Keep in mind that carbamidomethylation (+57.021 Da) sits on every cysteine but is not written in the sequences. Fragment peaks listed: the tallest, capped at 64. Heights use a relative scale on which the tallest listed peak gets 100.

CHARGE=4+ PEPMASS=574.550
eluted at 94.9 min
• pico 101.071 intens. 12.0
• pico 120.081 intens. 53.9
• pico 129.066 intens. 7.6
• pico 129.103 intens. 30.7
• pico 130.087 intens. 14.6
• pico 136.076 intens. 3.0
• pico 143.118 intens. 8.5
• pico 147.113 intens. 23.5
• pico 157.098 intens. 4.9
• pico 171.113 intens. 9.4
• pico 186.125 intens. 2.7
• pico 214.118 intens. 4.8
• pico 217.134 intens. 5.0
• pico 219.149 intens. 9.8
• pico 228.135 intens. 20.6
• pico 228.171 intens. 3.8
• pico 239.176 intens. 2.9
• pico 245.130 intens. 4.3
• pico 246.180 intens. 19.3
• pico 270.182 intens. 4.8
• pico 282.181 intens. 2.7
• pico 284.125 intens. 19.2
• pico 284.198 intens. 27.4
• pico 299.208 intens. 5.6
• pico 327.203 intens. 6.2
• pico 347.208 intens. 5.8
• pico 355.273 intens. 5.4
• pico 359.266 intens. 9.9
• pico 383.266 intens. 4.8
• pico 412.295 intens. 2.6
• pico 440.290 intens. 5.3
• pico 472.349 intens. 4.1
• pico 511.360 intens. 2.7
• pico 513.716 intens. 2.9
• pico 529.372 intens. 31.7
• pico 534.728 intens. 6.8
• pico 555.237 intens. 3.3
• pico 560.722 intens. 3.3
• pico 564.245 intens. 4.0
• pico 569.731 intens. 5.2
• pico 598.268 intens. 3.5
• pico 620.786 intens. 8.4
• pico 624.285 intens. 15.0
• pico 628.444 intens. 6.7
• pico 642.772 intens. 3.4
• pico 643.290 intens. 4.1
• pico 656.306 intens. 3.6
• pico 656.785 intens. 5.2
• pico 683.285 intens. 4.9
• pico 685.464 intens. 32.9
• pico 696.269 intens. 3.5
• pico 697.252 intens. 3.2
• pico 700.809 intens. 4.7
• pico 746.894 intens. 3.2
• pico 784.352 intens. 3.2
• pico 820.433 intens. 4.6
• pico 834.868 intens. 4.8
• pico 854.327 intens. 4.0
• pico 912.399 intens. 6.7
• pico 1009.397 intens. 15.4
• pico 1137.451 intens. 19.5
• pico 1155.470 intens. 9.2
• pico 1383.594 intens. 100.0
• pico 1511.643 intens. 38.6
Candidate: AGVFPADPFQSLDQVGVGLLVK plus a calcium ion in place of two protons (+37.947 Da), site not determined (90%)
Measured neutral mass: 2294.171 Da
Fragment assignments:
b13 1383.594
imm(F) 120.081
b14 1511.643
y7 685.464
y5 529.372
y1-H2O 129.103
GLL internal 284.198
y1 147.113
b3 228.135
y2 246.180
y1-NH3 130.087
a2 101.071
y3 359.266
GL internal 171.113
b11 1155.470
GL-CO internal 143.118
b2 129.066
y6 628.444
GVGL internal 327.203
FP-CO internal 217.134
GV internal 157.098
VGLL internal 383.266
VGL internal 270.182
GVG internal 214.118
FP internal 245.130
y4 472.349
y2-H2O 228.171
b7 696.269

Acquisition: Sample details: organism: Treponema sp. T19; material: cell pellet. Digestion: trypsin. Mass spectrometer used: Q Exactive.